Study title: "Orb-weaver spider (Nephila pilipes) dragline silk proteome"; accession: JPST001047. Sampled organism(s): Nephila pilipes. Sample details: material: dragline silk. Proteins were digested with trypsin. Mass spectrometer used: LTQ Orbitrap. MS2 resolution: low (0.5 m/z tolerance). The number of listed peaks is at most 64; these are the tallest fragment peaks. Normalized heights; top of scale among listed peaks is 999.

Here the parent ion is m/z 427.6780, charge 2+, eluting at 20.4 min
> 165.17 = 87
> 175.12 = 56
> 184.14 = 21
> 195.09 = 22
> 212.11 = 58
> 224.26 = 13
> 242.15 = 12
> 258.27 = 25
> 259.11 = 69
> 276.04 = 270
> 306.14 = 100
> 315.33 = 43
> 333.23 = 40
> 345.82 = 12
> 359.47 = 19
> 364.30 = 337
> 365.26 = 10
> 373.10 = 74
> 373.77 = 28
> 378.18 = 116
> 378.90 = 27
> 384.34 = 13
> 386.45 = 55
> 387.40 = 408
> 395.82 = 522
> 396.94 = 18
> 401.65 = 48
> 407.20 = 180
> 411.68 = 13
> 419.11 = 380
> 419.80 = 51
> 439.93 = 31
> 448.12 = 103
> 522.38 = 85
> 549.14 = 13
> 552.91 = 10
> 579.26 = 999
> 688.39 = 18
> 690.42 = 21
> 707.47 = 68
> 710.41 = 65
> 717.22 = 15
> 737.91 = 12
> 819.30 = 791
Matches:
1. M[Oxidation]QGDTMR (firm, 99%)
Chemical formula: C31H55N11O13S2; Monoisotopic mass: 853.3422 Da; Precursor mass error: -0.9 ppm; Share of listed intensity explained: 43%; Bond coverage: 5 of 6; Protein match: Major ampullate spidroin 3C variant 1 (MaSp3C1, A0A8X6USJ2); Organism: Nephila pilipes; Precursor neutral mass: 853.341 Da; Cleavage: one end was not made by the enzyme; Residues whose order the peaks leave open: M1-Q2
Ion assignments: 175.12: y1; 259.11: b2-NH3; 276.04: b2; 306.14: y2; 333.23: b3; 407.20: y3; 419.11: p-H2O^2; 448.12: b4; 522.38: y4; 579.26: y5; 690.42: y6-NH3